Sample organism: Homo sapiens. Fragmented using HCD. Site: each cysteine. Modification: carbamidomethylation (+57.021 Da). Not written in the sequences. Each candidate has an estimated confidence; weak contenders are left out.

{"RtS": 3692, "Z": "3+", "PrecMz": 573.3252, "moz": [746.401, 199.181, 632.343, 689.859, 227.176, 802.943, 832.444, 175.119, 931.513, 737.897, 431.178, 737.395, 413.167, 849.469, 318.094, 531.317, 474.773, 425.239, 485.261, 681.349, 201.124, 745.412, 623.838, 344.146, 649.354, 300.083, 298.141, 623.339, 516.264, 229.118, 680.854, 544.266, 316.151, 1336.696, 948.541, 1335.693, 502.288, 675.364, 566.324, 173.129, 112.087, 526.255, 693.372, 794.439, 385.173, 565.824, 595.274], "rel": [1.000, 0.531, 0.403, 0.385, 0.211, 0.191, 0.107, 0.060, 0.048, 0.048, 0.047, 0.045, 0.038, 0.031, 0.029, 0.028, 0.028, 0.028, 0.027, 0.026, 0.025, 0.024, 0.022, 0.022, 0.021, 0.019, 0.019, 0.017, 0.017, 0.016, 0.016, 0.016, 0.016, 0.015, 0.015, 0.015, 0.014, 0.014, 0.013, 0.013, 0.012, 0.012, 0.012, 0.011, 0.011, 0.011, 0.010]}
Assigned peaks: 175.119 y1+ +R, 502.288 y4+ +GNR, 649.354 y5+ +F, 849.469 y7+ +SI, 425.239 y7++, 948.541 y8+ +V, 474.773 y8++, 531.317 y9++ +L, 632.343 y11++ +DS, 689.859 y12++ +D, 746.401 y13++ +L, 802.943 y14++ +L, 227.176 b2+ +LL, 485.261 y4-NH3+, 745.412 y6-NH3+, 832.444 y7-NH3+, 931.513 y8-NH3+, 565.824 y10-H2O++, 566.324 y10-NH3++, 623.339 y11-H2O++, 623.838 y11-NH3++, 680.854 y12-H2O++, 681.349 y12-NH3++, 737.395 y13-H2O++, 199.181 a2+, 173.129 int SL-CO, 201.124 int SL, 229.118 int LD, 298.141 int DSL-H2O, 300.083 int DDS-H2O, 316.151 int DSL, 318.094 int DDS, 344.146 int LDD, 431.178 int LDDS, 112.087 Imm-R-NH3, 737.897 y13-H2O++ 13C
Possible peptides:
#1 LLLDDSLVSIFGNRR [0.99]
Cleavages seen: 10 of 14
Source protein: Peroxiredoxin-5, mitochondrial (PRDX5, P30044)
Protein positions: 163-177
Organism: Homo sapiens
Precursor neutral mass: 1716.954 Da